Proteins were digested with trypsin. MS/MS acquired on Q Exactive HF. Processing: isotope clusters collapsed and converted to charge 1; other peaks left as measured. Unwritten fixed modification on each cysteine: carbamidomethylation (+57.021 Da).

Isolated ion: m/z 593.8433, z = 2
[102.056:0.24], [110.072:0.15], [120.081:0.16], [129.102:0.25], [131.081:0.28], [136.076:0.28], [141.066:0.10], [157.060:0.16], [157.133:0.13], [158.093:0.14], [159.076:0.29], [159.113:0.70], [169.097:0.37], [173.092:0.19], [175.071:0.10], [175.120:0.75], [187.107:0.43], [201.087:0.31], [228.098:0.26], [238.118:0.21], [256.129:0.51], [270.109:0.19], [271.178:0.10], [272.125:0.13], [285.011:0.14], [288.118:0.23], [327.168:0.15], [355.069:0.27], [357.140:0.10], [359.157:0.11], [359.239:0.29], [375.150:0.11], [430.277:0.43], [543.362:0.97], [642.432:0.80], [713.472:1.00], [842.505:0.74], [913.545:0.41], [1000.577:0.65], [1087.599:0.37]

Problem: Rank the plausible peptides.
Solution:
* VSSAEAVLAALR (high, 99%)

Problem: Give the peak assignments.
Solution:
ion	m/z
imm. E	102.056
internal SA-CO	131.081
internal SA-H2O	141.066
internal SS-H2O	157.060
y1-NH3	158.093
internal SA	159.076
a2	159.113
b2-H2O	169.097
internal AE-CO	173.092
internal SS	175.071
y1	175.120
b2	187.107
internal AE	201.087
b3-H2O	256.129
internal SAE-H2O	270.109
y2-NH3	271.178
internal AEA	272.125
internal SAE	288.118
b4-H2O	327.168
internal SAEA	359.157
y3	359.239
internal SSAE	375.150
y4	430.277
y5	543.362
y6	642.432
y7	713.472
y8	842.505
y9	913.545
y10	1000.577
y11	1087.599